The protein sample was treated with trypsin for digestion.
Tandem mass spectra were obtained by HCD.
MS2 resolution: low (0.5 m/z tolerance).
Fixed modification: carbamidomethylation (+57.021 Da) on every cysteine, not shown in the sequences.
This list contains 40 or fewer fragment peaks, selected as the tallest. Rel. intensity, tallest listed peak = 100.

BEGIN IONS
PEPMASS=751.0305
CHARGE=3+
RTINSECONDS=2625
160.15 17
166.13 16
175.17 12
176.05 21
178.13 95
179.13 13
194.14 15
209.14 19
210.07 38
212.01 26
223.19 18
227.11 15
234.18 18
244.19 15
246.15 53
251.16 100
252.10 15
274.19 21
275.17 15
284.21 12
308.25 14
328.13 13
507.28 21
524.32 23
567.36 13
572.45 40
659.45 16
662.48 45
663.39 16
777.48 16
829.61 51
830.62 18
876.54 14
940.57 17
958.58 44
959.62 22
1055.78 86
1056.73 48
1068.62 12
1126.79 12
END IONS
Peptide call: CIIHAENDDKPEGLSPSVNR [99%]
Elemental formula: C93H151N29O34S; Precursor error: -0.1 ppm; Intensity explained: 44%; Measured neutral mass: 2250.070 Da; Order taken from the database: C1-I2, I3-H4, A5-D9, G13-L14, P16-N19
Annotated peaks:
- 175.17: y1
- 246.15: a2
- 274.19: b2
- 524.32: b4
- 567.36: a5
- 572.45: y5
- 659.45: y6
- 829.61: y8
- 830.62: y8 isotope
- 940.57: y9-H2O
- 958.58: y9
- 959.62: y9 isotope
- 1055.78: y10
- 1056.73: y10 isotope
- 1068.62: b9